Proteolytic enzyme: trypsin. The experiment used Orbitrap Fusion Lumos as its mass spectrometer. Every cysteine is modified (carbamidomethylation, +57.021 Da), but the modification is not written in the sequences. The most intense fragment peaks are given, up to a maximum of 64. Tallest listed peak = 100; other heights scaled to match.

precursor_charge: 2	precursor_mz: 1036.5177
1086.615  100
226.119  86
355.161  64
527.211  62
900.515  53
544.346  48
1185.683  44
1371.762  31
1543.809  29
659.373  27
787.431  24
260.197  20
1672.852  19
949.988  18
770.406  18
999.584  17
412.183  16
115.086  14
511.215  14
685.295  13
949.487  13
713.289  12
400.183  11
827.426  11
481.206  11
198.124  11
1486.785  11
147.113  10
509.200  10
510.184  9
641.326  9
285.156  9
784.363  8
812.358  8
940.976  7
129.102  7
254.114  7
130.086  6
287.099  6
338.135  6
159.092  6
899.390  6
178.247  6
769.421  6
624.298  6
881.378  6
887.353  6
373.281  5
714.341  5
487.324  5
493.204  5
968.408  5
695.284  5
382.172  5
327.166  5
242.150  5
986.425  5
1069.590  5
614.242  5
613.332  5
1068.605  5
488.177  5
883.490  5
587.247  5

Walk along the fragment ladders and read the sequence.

The precursor sits at m/z 1036.5177 with charge 2+, so the neutral mass is 2071.021 Da.

Here is the y series, read from the C-terminus and starting from water plus a proton (19.018):
y1 147.113: +128.095 = K
y2 260.197: +113.084 = L/I
y3 373.281: +113.084 = L/I
y4 487.324: +114.043 = N
y5 544.346: +57.022 = G
y6 659.373: +115.027 = D
y7 787.431: +128.058 = Q
y8 900.515: +113.084 = L/I
y9 999.584: +99.069 = V
y10 1086.615: +87.031 = S
y11 1185.683: +99.068 = V
y12 1371.762: +186.079 = W
y13 1486.785: +115.023 = D
y14 1543.809: +57.024 = G
y15 1672.852: +129.043 = E
MH+ - last y ion: 399.18 = an open gap

b ions in order from the N-terminus, measured from a proton (1.007):
b(n) 400.183: +399.176 = an open gap
b(n) 887.353: +487.170 = an open gap
b(n) 986.425: +99.072 = V

That gives [gap 399.176]EGDWVSVLQDGNLLK; these steps do not settle the rest. I and L are not distinguished.

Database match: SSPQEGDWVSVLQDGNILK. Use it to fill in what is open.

399.176 Da is SSPQ, whose residues add up to 399.175.
Whole peptide: calculated 2071.022 Da, measured 2071.021.

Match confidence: confident
Peak annotations: 1086.615 is y10, 226.119 is int. PQ, 355.161 is int. PQE, 527.211 is int. PQEGD, 900.515 is y8, 544.346 is y5, 1185.683 is y11, 1371.762 is y12, 1543.809 is y14, 659.373 is y6, 787.431 is y7, 260.197 is y2, 1672.852 is y15, 949.988 is y17++ iso1, 770.406 is y7-NH3, 999.584 is y9, 412.183 is int. PQEG, 511.215 is b5-H2O, 949.487 is y17++, 713.289 is int. PQEGDW, 400.183 is b4, 198.124 is int. PQ-CO, 1486.785 is y13, 147.113 is y1, 285.156 is int. GNI, 940.976 is y17-NH3++, 129.102 is y1-H2O, 254.114 is b3-H2O, 130.086 is y1-NH3, 287.099 is int. DGN, 159.092 is imm W, 769.421 is y7-H2O, 887.353 is b8, 373.281 is y3, 487.324 is y4, 968.408 is b9-H2O, 382.172 is b4-H2O, 242.150 is int. LQ, 986.425 is b9, 1069.590 is y10-NH3, 1068.605 is y10-H2O, 488.177 is int. EGDW, 883.490 is y8-NH3